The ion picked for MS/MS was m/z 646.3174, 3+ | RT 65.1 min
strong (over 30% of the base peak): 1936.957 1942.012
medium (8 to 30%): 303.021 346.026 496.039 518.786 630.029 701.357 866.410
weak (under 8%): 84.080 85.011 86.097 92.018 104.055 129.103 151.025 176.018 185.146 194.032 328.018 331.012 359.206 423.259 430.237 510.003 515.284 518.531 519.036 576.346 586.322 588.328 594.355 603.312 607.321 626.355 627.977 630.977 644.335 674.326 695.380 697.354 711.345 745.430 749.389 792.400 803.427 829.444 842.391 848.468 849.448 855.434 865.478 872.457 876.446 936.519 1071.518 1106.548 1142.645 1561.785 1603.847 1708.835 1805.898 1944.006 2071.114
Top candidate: MPFTLHDTKPDYAC(+57.02)LK (prob. 90%)
PTMs: carbamidomethylation on C14; Matched intensity: 13%; Order not fixed by the main ion series: T4-L5, H6-D7, T8-K9, P10-K16
Fragment matches: 866.410: y7 | 674.326: y11^2+ | 1561.785: y13 | 1708.835: y14 | 1805.898: y15 | 842.391: b7 | 1071.518: b9 | 129.103: y1-H2O | 84.080: immonium K-NH3 | 86.097: immonium L/I | 104.055: immonium M

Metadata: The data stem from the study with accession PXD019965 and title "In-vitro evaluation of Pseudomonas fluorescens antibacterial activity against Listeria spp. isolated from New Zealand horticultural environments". The sample is from Pseudomonas fluorescens. Pseudomonas fluorescens isolates from an apple packhouse that inhibit Listeria on solid media were profiled by whole-cell lysate proteomics to compare secretion system proteins, especially the type VI secretion system, among strains. Four strains were analysed. Experimental condition: material: cells; medium: BHI broth; time: 24 h growth; extract: whole-cell lysate, tryptic digest. Digestion protease: trypsin. Data acquired on TripleTOF 6600.